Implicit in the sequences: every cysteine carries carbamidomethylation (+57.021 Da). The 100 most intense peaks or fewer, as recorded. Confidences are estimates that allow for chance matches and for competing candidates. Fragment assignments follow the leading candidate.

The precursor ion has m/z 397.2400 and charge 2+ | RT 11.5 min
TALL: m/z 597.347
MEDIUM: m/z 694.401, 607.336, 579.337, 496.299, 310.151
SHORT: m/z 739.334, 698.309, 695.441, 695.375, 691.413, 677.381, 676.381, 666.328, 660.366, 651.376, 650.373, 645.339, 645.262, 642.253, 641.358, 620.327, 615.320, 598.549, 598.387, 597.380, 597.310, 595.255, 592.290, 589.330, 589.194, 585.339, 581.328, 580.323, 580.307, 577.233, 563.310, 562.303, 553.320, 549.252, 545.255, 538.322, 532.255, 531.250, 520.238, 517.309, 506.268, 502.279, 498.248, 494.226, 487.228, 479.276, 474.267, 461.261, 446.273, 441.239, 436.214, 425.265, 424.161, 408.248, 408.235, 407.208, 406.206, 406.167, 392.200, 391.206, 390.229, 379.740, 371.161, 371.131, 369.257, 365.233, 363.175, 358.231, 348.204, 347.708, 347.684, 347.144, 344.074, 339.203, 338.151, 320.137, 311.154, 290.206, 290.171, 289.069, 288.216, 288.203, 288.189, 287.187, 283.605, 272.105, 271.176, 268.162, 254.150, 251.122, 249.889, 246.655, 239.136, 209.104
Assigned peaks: int(AH) = 209.104; y2-NH3 = 271.176; y2 = 288.203; y5-H2O++ = 290.171; int(TAH) = 310.151; y6++ = 347.708; y3-NH3 = 408.235; y3 = 425.265; y4-NH3 = 479.276; y4 = 496.299; b5 = 506.268; y5-H2O = 579.337; y5-NH3 = 580.323; y5 = 597.347; y6-H2O = 676.381; y6-NH3 = 677.381; y6 = 694.401
Proposed sequence: VPTAHLR
Reliability: very strong, 99%
Modified residues: none | Backbone bonds with an ion: 5 of 6 | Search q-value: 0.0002 | From protein: Trigger factor (tig, Q57DK9) | Protein positions: 49-55 | Species: Brucella abortus | Observed mass: 792.465 Da | Order not shown by the fragments: L6-R7

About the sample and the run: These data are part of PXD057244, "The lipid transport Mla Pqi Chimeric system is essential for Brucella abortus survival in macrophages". Species of origin: Brucella abortus. The study characterises Mpc, a lipid transport complex with homology to the Mla and Pqi systems, in Brucella abortus, looking at its roles in envelope stress tolerance, macrophage survival and outer membrane vesicle lipid composition. This proteomics dataset is a Strep-tag pull-down of MpcA from a strain carrying chromosomal MpcA-StrepTag, used to identify its interaction partners. Proteins were digested with trypsin. Instrument = timsTOF Pro.